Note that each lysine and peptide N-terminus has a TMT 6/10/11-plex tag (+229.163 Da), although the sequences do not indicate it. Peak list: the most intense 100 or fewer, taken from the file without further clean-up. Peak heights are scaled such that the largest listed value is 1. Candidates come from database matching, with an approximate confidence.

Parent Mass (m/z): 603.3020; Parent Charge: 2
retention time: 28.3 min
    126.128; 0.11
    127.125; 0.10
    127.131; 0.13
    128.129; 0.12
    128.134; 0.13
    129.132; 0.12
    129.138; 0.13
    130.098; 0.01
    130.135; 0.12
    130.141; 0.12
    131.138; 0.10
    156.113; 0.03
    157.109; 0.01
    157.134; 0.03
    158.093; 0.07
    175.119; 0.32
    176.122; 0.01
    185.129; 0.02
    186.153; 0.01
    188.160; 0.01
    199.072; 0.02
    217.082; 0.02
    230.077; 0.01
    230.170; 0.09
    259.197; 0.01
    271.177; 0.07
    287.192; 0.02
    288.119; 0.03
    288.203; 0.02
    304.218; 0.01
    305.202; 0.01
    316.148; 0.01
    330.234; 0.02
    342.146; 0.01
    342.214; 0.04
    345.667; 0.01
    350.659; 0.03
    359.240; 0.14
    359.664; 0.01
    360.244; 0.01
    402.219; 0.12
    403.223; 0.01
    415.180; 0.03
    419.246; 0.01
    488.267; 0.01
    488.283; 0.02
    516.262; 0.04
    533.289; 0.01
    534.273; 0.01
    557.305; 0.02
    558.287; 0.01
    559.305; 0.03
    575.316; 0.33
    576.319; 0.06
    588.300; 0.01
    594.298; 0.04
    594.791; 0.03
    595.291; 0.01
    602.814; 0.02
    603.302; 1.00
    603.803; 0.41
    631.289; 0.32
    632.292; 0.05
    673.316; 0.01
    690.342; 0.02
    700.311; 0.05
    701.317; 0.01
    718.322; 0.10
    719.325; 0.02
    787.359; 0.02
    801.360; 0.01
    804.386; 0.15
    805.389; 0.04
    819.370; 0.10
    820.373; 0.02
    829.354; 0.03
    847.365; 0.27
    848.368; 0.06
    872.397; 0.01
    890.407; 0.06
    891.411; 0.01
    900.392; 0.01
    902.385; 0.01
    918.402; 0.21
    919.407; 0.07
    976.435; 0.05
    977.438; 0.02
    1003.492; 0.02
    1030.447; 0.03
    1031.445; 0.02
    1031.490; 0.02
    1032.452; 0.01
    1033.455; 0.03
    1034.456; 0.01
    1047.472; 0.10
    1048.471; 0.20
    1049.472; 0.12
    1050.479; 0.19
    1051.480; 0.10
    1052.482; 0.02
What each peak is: y1 175.12 | y2 288.20 | y3 359.24 | y4 488.28 | y5 575.32 | y6 690.34 | y7 804.39 | b1 287.19 | b2 402.22 | b3 516.26 | b4 631.29 | b5 718.32 | b6 847.37 | b7 918.40 | b8 1031.49 | y1-H2O 157.11 | y1-NH3 158.09 | y2-NH3 271.18 | y3-NH3 342.21 | y5-H2O 557.31 | y5-NH3 558.29 | y6-NH3 673.32 | y7-NH3 787.36 | y8-NH3 902.39 | b5-H2O 700.31 | b6-H2O 829.35 | b7-H2O 900.39 | a1 259.20 | a3 488.27 | a6 819.37 | a7 890.41 | a8 1003.49 | precursor-H2O^2 594.30 | precursor-NH3^2 594.79 | precursor^2 603.30 | int. AL-CO 157.13 | int. AL 185.13 | int. SE-H2O 199.07 | int. SE 217.08 | int. DN 230.08 | int. SEA 288.12 | cleaved tag 230.17 | reporter ion 126.13 | reporter ion 127.13 | reporter ion 127.13 | reporter ion 128.13 | reporter ion 128.13 | reporter ion 129.13 | reporter ion 129.14 | reporter ion 130.14 | reporter ion 130.14 | reporter ion 131.14 | y1 iso1 176.12 | y3 iso1 360.24 | b2 iso1 403.22 | y5 iso1 576.32 | precursor-NH3^2 iso1 595.29 | precursor^2 iso1 603.80 | b4 iso1 632.29 | b5-H2O iso1 701.32 | b5 iso1 719.33 | y7 iso1 805.39 | a6 iso1 820.37 | b6 iso1 848.37 | a7 iso1 891.41 | b7 iso1 919.41
Peptide call: GDNDSEALR
Conf.: firm
Also possible: none in contention
Formula: C45[13C]4H81N14[15N]O20
Calculated monoisotopic mass: 1204.5887 Da
Matched intensity: 83%
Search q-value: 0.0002
From protein: MICOS complex subunit Mic60 (Mitofilin, P91928)
Protein positions: 426-434
Taxon: Drosophila melanogaster
Stretches of unproven order: none

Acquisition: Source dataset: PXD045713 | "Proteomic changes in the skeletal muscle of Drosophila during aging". Species sampled: Drosophila melanogaster. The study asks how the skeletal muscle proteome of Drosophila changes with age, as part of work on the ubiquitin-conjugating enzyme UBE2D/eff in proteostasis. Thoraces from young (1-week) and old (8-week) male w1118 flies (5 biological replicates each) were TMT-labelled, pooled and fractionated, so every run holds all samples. Enzyme used for proteolysis: trypsin. Peptides were fragmented with HCD and the spectra were recorded on Orbitrap Fusion.